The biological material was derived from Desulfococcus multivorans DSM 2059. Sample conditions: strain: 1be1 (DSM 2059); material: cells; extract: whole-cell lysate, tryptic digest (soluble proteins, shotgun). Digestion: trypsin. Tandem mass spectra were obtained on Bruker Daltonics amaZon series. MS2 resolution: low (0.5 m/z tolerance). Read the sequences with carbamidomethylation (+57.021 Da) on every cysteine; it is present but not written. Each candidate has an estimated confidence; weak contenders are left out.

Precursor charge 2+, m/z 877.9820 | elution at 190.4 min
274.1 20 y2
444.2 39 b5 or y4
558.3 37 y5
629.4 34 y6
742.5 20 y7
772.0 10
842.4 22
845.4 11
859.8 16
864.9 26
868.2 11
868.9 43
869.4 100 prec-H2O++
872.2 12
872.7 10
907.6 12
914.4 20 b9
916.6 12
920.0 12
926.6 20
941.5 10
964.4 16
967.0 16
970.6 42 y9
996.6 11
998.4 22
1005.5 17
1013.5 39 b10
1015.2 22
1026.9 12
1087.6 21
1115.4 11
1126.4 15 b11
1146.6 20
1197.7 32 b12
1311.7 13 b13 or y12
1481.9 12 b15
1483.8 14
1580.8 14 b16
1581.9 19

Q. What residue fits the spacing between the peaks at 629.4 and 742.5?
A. The residue matching the gap of 113.1 is leucine or isoleucine (L/I), residue mass 113.1.

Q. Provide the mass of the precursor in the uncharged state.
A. 1753.949 Da, where the mass equals 2 times (m/z − 1.00728).

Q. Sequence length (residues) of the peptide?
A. The peptide is 17 residues long.

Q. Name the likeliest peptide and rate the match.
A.
  DGGDVELVEVLANGIVR: confident

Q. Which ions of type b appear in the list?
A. b9, b10, b11, b12, b15 and b16.

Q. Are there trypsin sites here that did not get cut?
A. No, none.